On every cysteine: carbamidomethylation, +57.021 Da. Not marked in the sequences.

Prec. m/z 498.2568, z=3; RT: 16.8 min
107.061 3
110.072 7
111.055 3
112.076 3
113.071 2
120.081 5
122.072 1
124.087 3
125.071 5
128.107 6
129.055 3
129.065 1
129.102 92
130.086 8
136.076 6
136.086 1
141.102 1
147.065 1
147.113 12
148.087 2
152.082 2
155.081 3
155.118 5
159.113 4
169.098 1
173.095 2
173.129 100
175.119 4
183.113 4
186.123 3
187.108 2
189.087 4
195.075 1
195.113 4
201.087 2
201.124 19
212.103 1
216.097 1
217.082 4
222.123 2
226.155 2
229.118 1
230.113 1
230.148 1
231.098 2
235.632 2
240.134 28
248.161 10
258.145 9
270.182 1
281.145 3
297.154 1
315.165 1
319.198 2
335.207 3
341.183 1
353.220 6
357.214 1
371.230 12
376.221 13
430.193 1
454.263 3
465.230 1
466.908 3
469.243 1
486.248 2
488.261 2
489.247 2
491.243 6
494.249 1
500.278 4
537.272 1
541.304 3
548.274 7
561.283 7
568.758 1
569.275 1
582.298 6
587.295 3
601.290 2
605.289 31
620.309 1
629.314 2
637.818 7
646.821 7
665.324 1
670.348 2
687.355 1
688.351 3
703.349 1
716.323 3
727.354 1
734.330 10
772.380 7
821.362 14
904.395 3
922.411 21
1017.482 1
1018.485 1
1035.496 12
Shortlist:
  TVEKITSEGGDGATK 99%
Mods: none | Mass error: +4.6 ppm | Matched intensity: 74% | Bond coverage: 13 of 14 | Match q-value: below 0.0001 | Source protein: Neurofilament medium polypeptide (NEFM, P07197) | Protein positions: 857-871
Fragment matches: int GA at 129.065 | y1-H2O at 129.102 | y1-NH3 at 130.086 | y1 at 147.113 | a2 at 173.129 | b2-H2O at 183.113 | int TS at 189.087 | b2 at 201.124 | int GAT-H2O at 212.103 | int SE at 217.082 | int VE at 229.118 | int GAT at 230.113 | y2-H2O at 230.148 | int EK-H2O at 240.134 | y2 at 248.161 | int EK at 258.145 | y3 at 319.198 | int EKI-H2O at 353.220 | int VEK at 357.214 | int EKI at 371.230 | y4 at 376.221 | y5 at 491.243 | y6 at 548.274 | y12++ at 582.298 | y7 at 605.289 | y13-H2O++ at 637.818 | y13++ at 646.821 | y14-H2O++ at 687.355 | y8-H2O at 716.323 | y8 at 734.330 | y9 at 821.362 | y10-H2O at 904.395 | y10 at 922.411 | y11-H2O at 1017.482 | y11-H2O M+1 at 1018.485 | y11 at 1035.496

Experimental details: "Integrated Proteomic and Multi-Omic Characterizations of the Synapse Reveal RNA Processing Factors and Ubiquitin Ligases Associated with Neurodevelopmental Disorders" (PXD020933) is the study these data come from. Species listed for the study: Homo sapiens and Mus musculus. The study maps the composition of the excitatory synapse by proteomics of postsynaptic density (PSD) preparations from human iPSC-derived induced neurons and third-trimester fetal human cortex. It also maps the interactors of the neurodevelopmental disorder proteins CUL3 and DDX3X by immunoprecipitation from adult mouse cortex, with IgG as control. Sample details: strain: hiPSC-derived induced neurons; material: induced neurons; time: 3 weeks; extract: postsynaptic density fraction. Proteins were proteolysed with trypsin. Spectra were acquired by HCD fragmentation; the instrument was Q Exactive.